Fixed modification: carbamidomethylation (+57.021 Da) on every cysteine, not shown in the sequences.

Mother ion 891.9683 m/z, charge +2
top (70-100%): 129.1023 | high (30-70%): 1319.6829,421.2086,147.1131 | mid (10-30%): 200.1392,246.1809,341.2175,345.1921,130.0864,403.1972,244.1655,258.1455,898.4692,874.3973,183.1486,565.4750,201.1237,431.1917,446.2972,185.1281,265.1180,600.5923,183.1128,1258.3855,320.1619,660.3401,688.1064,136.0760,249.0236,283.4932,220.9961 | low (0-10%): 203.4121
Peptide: AKYTPGFENTLDTVVK [fairly high]
Molecular formula: C81H127N19O26
Precursor error: +1.2 ppm
Intensity explained: 55%
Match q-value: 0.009
Order taken from the database: A1-K2, Y3-T4, P5-D12, T13-V14
Marked peaks: y1 at 147.1131 | y2 at 246.1809 | y4 at 446.2972 | y12 at 1319.6829 | y12 2+ at 660.3401 | b2 at 200.1392 | y1-H2O at 129.1023 | y1-NH3 at 130.0864 | b2-NH3 at 183.1128 | b3-H2O at 345.1921 | TPGF internal at 403.1972 | PGFE internal at 431.1917 | immonium Y at 136.0760

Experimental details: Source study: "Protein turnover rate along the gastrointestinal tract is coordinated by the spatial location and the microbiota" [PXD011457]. Origin (species): Mus musculus. Recorded for this sample: fraction: SAX fraction pH 11. Protease: trypsin. The peptide ions were fragmented by HCD.